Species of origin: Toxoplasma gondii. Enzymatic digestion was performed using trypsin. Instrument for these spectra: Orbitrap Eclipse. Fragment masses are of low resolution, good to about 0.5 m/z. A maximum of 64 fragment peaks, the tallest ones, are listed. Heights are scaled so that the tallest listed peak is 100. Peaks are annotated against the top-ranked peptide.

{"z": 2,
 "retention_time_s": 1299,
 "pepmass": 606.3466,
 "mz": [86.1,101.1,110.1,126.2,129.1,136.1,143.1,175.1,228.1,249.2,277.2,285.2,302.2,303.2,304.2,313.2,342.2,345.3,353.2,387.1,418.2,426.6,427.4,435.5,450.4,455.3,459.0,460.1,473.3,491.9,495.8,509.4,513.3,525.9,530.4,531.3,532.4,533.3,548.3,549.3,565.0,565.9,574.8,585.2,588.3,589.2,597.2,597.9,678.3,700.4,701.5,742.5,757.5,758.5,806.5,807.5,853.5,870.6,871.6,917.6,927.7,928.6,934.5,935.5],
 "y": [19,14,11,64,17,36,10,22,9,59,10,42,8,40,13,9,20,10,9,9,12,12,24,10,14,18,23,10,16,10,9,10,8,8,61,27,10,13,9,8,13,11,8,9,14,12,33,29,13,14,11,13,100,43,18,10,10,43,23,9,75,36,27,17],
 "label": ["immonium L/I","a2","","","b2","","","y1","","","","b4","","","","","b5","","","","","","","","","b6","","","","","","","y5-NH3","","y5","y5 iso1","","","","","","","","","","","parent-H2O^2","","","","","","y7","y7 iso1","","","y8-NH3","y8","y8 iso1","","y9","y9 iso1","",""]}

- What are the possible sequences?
  1) AGGVGLNLIGANR, 99%

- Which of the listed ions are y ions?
  y1, y5, y7, y8 and y9.

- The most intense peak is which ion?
  Ion y7 is the peak at m/z 757.5: the last 7 residues (NLIGANR), charge 1+.